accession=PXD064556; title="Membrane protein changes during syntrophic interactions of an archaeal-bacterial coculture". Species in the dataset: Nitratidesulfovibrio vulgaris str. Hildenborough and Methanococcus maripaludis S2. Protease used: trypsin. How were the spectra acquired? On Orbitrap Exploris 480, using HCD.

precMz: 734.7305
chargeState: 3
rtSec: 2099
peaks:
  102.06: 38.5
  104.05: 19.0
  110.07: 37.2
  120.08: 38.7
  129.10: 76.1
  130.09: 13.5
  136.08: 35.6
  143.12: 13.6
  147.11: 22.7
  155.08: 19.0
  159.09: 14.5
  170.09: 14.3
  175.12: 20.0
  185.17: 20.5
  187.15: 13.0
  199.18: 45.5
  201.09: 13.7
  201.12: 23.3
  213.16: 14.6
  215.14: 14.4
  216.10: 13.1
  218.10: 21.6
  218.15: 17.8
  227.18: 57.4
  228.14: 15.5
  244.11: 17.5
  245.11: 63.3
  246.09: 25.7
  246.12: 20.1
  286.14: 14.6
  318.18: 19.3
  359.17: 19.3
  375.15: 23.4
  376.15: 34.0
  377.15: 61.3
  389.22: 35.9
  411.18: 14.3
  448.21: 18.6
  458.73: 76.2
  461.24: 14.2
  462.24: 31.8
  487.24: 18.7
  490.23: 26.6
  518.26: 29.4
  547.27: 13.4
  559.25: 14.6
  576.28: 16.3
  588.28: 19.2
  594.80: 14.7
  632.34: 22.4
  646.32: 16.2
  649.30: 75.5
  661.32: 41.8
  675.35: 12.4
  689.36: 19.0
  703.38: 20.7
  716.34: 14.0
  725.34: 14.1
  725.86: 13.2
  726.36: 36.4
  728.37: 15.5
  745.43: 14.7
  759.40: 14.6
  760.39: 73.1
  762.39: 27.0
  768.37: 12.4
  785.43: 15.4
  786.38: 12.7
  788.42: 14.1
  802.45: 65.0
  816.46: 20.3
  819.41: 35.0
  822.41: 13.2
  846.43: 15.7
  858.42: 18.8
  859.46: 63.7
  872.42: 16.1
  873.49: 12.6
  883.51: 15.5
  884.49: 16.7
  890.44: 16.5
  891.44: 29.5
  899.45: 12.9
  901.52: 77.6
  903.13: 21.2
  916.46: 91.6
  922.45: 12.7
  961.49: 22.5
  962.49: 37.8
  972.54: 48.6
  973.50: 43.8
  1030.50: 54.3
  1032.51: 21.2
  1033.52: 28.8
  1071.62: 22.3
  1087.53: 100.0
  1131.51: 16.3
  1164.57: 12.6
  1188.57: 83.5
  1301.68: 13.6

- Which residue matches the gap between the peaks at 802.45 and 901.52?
  The residue matching the gap of 99.07 is valine (V), residue mass 99.07.

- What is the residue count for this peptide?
  Its length is 23 residues.

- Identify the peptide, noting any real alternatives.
  LLVQAGYGVITGGGPGLMEAGNK (almost certain, 99%)

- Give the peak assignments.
  * 102.06 = immonium E
* 104.05 = immonium M
* 129.10 = y1-H2O
* 130.09 = y1-NH3
* 136.08 = immonium Y
* 147.11 = y1
* 199.18 = a2
* 216.10 = internal-TGG
* 227.18 = b2
* 318.18 = y3
* 389.22 = y4
* 458.73 = y9²⁺
* 487.24 = y10²⁺
* 518.26 = y5
* 594.80 = y13²⁺
* 649.30 = y6
* 745.43 = b7
* 762.39 = y7
* 785.43 = b8-NH3
* 802.45 = b8
* 819.41 = y8
* 883.51 = b9-H2O
* 884.49 = b9-NH3
* 901.52 = b9
* 916.46 = y9
* 1030.50 = y11
* 1087.53 = y12
* 1188.57 = y13

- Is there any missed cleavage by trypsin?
  None.

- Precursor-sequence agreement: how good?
  The calculated m/z equals 734.7244; accordingly, the error equals +8.3 ppm.